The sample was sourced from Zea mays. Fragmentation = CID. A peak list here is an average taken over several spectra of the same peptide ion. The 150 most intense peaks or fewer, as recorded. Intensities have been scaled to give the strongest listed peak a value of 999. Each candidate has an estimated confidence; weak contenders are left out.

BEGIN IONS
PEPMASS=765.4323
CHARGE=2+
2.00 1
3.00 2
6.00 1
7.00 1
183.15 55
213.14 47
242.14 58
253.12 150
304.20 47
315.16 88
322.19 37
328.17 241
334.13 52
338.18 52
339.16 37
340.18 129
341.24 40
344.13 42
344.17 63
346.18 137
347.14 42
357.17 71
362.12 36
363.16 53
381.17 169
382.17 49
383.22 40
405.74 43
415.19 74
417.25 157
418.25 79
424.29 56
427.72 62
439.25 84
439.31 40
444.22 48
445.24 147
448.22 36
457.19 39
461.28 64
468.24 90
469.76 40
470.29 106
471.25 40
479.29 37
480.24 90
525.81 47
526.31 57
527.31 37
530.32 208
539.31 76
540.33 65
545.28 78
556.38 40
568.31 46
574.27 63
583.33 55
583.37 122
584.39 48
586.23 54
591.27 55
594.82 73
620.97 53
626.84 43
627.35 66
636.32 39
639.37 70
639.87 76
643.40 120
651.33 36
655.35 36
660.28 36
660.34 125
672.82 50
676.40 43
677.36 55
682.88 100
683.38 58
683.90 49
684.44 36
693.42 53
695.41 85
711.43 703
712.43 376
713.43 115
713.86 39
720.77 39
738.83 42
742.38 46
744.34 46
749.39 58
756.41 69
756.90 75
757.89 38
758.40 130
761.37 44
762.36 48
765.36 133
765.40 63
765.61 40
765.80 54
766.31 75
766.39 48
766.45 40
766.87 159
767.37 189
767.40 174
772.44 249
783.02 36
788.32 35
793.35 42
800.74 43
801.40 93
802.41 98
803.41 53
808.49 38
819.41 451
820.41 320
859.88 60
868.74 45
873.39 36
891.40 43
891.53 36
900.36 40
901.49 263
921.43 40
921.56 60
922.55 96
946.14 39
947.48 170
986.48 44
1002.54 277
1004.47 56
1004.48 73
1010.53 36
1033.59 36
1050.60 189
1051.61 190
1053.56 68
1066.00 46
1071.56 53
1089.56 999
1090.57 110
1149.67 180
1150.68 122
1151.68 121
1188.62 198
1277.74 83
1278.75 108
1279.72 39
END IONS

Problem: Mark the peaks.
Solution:
253.12,y2 +SF
381.17,y3 +Q
480.24,y4 +V
819.41,y7 +PIE
947.48,y8 +Q
470.29,b4
583.37,b5 +I
711.43,b6 +Q
808.49,b7 +P
921.56,b8 +I
461.28,b8^2+
1050.60,b9 +E
525.81,b9^2+
1149.67,b10 +V
1277.74,b11 +Q
639.37,b11^2+
682.88,b12^2+ +S
363.16,y3-H2O
591.27,y5-H2O
801.40,y7-H2O
802.41,y7-NH3
340.18,b3-NH3
693.42,b6-H2O
1033.59,b9-NH3
756.41,precursor-H2O^2+
756.90,precursor-NH3^2+
315.16,VQS internal
339.16,EVQ-H2O internal
357.17,EVQ internal
439.25,PIEV internal
468.24,QPIE internal
382.17,y3 13C
526.31,b9^2+ 13C
639.87,b11^2+ 13C
683.38,b12^2+ 13C
712.43,b6 13C
713.43,b6 13C2
803.41,y7-NH3 13C
820.41,y7 13C
1051.61,b9 13C
1150.68,b10 13C
1151.68,b10 13C2
1278.75,b11 13C

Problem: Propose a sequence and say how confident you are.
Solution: KVEIIQPIEVQSF
Confidence in the match: confident, 99%

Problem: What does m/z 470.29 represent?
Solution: The identity of the m/z 470.29 peak is b4: the first 4 residues (KVEI), charge 1+.

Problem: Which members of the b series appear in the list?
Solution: b4, b5, b6, b7, b8, b9, b10, b11 and b12.

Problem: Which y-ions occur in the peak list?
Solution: y2, y3, y4, y7 and y8.